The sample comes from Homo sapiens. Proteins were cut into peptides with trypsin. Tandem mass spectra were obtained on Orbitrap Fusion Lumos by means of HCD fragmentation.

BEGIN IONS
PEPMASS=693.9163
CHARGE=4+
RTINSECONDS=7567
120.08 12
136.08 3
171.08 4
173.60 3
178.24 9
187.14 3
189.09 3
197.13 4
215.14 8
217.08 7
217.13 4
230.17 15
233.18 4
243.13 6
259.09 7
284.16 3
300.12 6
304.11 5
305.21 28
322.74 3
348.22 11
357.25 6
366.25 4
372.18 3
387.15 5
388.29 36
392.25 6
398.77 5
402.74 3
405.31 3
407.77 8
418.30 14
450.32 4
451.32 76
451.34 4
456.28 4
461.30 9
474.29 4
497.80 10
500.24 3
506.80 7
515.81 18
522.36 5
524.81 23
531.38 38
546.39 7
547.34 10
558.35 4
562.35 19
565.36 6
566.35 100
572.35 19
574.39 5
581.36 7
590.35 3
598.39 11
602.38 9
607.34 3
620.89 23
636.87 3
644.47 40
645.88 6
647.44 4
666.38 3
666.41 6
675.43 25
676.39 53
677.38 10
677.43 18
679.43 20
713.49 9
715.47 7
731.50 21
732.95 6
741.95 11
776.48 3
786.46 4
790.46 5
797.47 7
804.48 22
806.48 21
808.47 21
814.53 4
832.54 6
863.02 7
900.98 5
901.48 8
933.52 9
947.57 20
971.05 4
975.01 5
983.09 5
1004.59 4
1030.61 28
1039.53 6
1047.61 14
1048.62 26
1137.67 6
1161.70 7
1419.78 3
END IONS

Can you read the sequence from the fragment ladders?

Precursor at m/z 693.9163 and 4+, hence neutral mass 2771.636 Da.

y series, read from the C-terminus, starting from water plus a proton (19.018):
y1 451.32: +432.30 = K(+304.21)
y2 566.35: +115.03 = D
y3 679.43: +113.08 = L/I
y4 808.47: +129.04 = E
Mass difference, last y ion to MH+: 1964.17 = an unread stretch

Series: b; read from: N-terminus; start: a proton (1.007):
b1 418.30: +417.29 = L/I with the terminal +304.21
b2 531.38: +113.08 = L/I
b3 644.47: +113.09 = L/I
b4 731.50: +87.03 = S
b5 832.54: +101.04 = T
b6 947.57: +115.03 = D
b7 1048.62: +101.05 = T
b8 1161.70: +113.08 = L/I
b10 1419.78: +258.08 = possibly E + E

Across the two ladders, b 1419.78 to the complement of y 808.47: 545.40 = possibly K(+304.21) + L/I (order not shown)

What the steps support is [TMTpro]-LLLSTDTL[258.08][545.40]ELDK[TMTpro]; they leave the rest open. Each L may be isoleucine.

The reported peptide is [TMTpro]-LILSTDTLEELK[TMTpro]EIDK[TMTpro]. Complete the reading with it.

The gap of 258.08 is EE, calculated 258.085.
The gap of 545.40 is LK[TMTpro], calculated 545.386.
The whole peptide comes to 2771.635 Da, against 2771.636 measured.

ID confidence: almost certain, 99%
Assigned peaks: internal ST-H2O = 171.08; internal TL-CO = 187.14; internal ST = 189.09; internal TL-H2O = 197.13; internal TL = 215.14; internal TD = 217.08; internal LE = 243.13; internal EE = 259.09; internal STD = 304.11; whole tag = 305.21; internal LEE = 372.18; b(1) = 418.30; y(1) = 451.32; b(2) = 531.38; internal LK[TMTpro] = 546.39; internal K[TMTpro]E = 562.35; y(2) = 566.35; y(5)(2+) = 620.89; b(3) = 644.47; internal ELK[TMTpro] = 675.43; y(6)(2+) = 677.43; y(3) = 679.43; b(4)-H2O = 713.49; b(4) = 731.50; y(7)-H2O(2+) = 732.95; y(7)(2+) = 741.95; y(4)-H2O = 790.46; y(8)-H2O(2+) = 797.47; internal EELK[TMTpro] = 804.48; y(8)(2+) = 806.48; y(4) = 808.47; b(5)-H2O = 814.53; b(5) = 832.54; y(9)(2+) = 863.02; b(6) = 947.57; y(11)(2+) = 971.05; b(12)(2+) = 983.09; b(7)-H2O = 1030.61; b(13)(2+) = 1047.61; b(7) = 1048.62; b(8) = 1161.70; b(10) = 1419.78